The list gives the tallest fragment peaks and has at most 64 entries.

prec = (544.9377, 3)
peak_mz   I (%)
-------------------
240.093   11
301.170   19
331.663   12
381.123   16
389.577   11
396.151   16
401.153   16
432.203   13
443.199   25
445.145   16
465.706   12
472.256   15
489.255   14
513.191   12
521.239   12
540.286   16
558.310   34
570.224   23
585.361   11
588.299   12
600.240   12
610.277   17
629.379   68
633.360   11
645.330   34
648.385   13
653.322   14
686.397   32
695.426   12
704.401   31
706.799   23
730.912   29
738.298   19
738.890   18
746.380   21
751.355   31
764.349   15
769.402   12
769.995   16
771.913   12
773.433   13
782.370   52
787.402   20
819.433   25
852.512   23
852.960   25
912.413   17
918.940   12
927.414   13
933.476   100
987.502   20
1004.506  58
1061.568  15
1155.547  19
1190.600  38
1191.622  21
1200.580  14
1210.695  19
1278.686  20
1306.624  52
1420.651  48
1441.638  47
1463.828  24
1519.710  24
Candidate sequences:
#1 IVDDWANDGW(+15.99)GLKK	70%
Peak identities: 704.401 (y6), 819.433 (y7), 933.476 (y8), 1004.506 (y9), 1190.600 (y10), 653.322 (y11++), 1420.651 (y12), 1519.710 (y13), 987.502 (y9-NH3), 751.355 (y13-H2O++)

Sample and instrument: The biological source of the sample is Homo sapiens. Enzyme: trypsin. Instrument = timsTOF Pro 2.